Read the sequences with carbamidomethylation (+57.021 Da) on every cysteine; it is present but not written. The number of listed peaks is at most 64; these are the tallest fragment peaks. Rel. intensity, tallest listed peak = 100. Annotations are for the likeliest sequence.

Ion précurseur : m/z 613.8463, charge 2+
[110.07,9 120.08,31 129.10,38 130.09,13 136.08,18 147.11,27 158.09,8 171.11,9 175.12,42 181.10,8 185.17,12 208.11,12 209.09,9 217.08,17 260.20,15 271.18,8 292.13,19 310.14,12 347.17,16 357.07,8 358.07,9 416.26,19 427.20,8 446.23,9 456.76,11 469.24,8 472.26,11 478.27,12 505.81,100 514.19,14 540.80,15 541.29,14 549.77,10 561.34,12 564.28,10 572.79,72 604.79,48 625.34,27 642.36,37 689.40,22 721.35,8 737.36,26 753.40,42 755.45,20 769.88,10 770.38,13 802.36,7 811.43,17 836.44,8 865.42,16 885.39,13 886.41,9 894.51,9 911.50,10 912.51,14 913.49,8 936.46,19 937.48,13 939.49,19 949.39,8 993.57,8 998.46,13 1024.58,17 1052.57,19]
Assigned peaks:
m/z 158.09: y1-NH3
m/z 175.12: y1
m/z 217.08: b2
m/z 271.18: y2-NH3
m/z 416.26: y4
m/z 472.26: b4
m/z 505.81: y9 2+
m/z 625.34: y6-NH3
m/z 642.36: y6
m/z 755.45: y7
m/z 811.43: b7
m/z 911.50: a9
m/z 939.49: b9
m/z 1024.58: a10
m/z 1052.57: b10
Plausible peptides:
  SEVRLPEGALR | 99%
PTMs: none
Elemental formula: C52H91N17O17
Precursor error: +0.1 ppm
Share of listed intensity explained: 32%
Backbone bonds with an ion: 6 of 10
Species: Vibrio cholerae

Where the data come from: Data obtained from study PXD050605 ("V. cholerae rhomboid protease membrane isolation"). Biological source: Vibrio cholerae O1 biovar El Tor str. N16961. Experimental condition: strain: N16961; material: membrane fraction; fraction: gel band 10. enzyme=trypsin. Instrument for these spectra: Orbitrap Fusion Lumos.